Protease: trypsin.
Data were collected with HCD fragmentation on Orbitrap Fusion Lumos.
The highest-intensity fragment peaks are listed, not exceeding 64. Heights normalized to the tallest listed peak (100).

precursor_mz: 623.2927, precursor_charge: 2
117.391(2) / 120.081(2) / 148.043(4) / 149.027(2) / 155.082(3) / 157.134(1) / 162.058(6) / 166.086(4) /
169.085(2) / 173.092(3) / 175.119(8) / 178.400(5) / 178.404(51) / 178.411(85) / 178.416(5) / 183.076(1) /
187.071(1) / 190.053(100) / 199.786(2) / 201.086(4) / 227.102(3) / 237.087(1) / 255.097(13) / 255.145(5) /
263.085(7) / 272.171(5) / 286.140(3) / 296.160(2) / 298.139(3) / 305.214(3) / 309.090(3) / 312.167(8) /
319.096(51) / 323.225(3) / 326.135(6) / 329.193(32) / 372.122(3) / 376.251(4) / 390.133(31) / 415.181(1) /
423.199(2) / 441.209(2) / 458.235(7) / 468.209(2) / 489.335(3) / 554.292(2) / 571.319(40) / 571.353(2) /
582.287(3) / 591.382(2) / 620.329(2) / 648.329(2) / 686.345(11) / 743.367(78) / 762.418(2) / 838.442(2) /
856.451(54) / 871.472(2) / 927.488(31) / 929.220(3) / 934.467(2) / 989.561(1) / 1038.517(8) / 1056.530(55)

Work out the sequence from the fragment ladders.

The neutral mass of the precursor (m/z 623.2927, 2+) is 1244.571 Da.

From a start of water plus a proton (19.018), the y ions read from the C-terminal end:
y1 175.119: +156.101 = R
y2 272.171: +97.052 = P
y3 329.193: +57.022 = G
y4 458.235: +129.042 = E
y5 571.319: +113.084 = L/I
y6 686.345: +115.026 = D
y7 743.367: +57.022 = G
y8 856.451: +113.084 = L/I
y9 927.488: +71.037 = A
y10 1056.530: +129.042 = E
MH+ minus the last y ion: 189.05 = M(+15.99) with the terminal +42.01

For the b series, read from the N-terminus and start from a proton (1.007):
b1 190.053: +189.046 = M(+15.99) with the terminal +42.01
b2 319.096: +129.043 = E
b3 390.133: +71.037 = A

Match = (ac)-M(ox)EALGDLEGPR, mass (calc.) = 1244.571 Da. Note that the steps do not separate L from I.

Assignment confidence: 99%
Explained peaks:
175.119  y(1)
272.171  y(2)
329.193  y(3)
458.235  y(4)
571.319  y(5)
686.345  y(6)
743.367  y(7)
856.451  y(8)
927.488  y(9)
1056.530  y(10)
190.053  b(1)
319.096  b(2)
390.133  b(3)
255.145  y(2)-NH3
312.167  y(3)-NH3
441.209  y(4)-NH3
554.292  y(5)-NH3
838.442  y(8)-H2O
1038.517  y(10)-H2O
255.097  b(2)-CH4SO
326.135  b(3)-CH4SO
372.122  b(3)-H2O
162.058  a(1)
155.082  internal GP
173.092  internal EA-CO
183.076  internal EA-H2O
187.071  internal EG
201.086  internal EA
286.140  internal LGD
415.181  internal GDLE